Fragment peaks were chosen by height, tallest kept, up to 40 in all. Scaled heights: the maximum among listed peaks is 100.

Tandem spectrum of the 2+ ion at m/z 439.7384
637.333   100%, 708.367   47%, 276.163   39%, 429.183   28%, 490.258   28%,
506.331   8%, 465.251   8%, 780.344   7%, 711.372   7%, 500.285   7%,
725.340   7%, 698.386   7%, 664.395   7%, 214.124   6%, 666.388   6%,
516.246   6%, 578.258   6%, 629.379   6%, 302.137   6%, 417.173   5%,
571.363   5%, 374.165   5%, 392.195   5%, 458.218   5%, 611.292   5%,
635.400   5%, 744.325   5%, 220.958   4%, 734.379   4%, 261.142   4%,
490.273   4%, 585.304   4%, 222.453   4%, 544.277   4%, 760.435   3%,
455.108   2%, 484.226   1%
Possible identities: {"GLAFVDTR": 0.99}
Modifications: none | Chemical formula: C39H63N11O12 | Source protein: G-D-S-L family lipolytic protein (SAMN05444388_10812, A0A1M5R563) | Residues: 440-447 | Measured neutral mass: 877.462 Da | Residues the ladder does not order: G1-L2, V5-D6, T7-R8
Marked peaks: y2 = 276.163; y3-17 = 374.165; y4 = 490.258; b6-18 = 585.304; y5 = 637.333; y6 = 708.367

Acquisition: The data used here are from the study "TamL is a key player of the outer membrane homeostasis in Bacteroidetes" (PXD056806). Sample from Flavobacterium johnsoniae. Enzymatic digestion was performed using trypsin. Which instrument? timsTOF Pro.